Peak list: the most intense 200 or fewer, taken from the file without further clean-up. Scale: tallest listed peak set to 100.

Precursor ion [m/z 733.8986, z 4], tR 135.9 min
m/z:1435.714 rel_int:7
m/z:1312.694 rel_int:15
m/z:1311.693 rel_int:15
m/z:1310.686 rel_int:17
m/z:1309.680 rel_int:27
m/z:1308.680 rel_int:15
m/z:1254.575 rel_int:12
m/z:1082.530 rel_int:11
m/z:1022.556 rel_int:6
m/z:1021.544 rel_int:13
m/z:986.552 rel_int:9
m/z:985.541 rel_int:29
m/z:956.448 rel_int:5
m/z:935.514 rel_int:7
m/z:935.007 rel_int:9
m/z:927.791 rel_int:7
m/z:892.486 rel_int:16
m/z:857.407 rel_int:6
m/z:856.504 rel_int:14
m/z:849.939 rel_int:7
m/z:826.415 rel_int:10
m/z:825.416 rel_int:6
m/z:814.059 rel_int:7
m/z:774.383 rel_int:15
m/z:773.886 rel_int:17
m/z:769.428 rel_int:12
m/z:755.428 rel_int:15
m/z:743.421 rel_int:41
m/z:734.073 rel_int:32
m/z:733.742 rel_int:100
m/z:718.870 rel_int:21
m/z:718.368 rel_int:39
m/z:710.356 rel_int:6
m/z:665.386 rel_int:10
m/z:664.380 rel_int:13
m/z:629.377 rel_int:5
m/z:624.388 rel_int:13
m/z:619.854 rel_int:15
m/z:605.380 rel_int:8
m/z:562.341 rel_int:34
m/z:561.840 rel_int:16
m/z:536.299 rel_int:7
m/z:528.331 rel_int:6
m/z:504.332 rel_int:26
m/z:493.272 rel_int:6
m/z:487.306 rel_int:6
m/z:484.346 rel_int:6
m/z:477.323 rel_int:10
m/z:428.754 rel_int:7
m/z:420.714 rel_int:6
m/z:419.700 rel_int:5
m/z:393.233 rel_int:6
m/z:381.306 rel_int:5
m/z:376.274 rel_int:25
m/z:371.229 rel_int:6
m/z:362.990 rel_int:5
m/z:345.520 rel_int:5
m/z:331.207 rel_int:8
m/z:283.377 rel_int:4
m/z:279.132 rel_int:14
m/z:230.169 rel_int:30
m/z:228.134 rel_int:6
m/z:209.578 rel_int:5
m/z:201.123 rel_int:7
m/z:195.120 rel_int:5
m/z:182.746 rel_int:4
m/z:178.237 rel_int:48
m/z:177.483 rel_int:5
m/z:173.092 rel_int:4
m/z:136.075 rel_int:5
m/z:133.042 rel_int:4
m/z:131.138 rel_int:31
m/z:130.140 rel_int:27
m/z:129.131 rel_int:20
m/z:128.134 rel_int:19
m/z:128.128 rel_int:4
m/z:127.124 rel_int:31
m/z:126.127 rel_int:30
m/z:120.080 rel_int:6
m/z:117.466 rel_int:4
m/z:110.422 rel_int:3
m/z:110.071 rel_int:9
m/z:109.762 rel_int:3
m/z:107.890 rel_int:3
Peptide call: [TMT6plex]-LNATNIELATVQPGQNFHMFTK[TMT6plex]
Conf.: 0.99
Chemical formula: C126[13C]8H212N32[15N]2O37S
Explained intensity: 43%
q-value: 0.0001
Source protein: Proteasome subunit alpha type (PSMA5, A0ABI7ZSV0)
Protein positions: 210-231
Protein's organism: Felis catus
Stretches of unproven order: L1-A3, L8-Q12, P13-F17
Assignments: 110.07 immonium H | 120.08 immonium F | 126.13 tag reporter | 127.12 tag reporter | 128.13 tag reporter | 128.13 tag reporter | 129.13 tag reporter | 130.14 tag reporter | 131.14 tag reporter | 230.17 whole tag | 376.27 y1 | 477.32 y2 | 528.33 b3 | 624.39 y3 | 629.38 b4 | 718.37 y10²⁺ | 718.87 y10²⁺ 13C | 743.42 b5 | 755.43 y4 | 773.89 y11-NH3²⁺ | 774.38 y11-NH3²⁺ 13C | 856.50 b6 | 892.49 y5 | 985.54 b7 | 986.55 b7 13C | 1021.54 y6-H2O

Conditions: Sample origin: Felis catus. Conditions of this sample: material: kidney medulla. The proteins had been digested by trypsin. Measured on Orbitrap Fusion Lumos.